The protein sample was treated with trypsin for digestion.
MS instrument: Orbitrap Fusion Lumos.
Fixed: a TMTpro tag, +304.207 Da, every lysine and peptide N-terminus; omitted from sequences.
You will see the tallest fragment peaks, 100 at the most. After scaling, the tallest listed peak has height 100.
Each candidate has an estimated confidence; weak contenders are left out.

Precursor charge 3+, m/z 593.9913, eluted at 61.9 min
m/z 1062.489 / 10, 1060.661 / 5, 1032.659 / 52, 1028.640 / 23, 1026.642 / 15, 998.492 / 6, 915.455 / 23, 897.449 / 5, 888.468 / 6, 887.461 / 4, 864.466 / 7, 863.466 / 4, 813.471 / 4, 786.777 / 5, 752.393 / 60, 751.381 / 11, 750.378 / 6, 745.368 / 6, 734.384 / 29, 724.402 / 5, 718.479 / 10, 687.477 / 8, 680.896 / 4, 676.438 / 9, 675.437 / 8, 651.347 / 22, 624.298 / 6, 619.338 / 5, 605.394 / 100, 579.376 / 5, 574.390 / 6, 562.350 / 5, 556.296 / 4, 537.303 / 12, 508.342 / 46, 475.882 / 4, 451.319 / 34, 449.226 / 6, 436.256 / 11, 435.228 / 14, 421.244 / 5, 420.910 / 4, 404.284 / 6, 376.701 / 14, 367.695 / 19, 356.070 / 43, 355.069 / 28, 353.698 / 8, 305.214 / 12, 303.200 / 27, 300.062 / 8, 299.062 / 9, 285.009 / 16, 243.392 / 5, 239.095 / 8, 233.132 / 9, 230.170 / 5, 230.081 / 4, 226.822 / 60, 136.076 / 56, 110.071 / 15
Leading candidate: MTNTYM(+15.99)LPGK
Probability correct: 0.99
Mods: oxidation on M6
Theoretical neutral mass: 1778.9556 Da
Precursor mass error: -2.0 ppm
Matched intensity: 49%
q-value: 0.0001
Neutral mass: 1778.952 Da
Labelled peaks: 451.32: y1, 508.34: y2, 605.39: y3, 303.20: y3++, 718.48: y4, 436.26: b1, 537.30: b2, 651.35: b3, 752.39: b4, 915.46: b5, 1062.49: b6, 734.38: b4-H2O, 897.45: b5-H2O, 998.49: b6-CH4SO, 724.40: a4, 887.46: a5, 136.08: imm(Y), 305.21: intact tag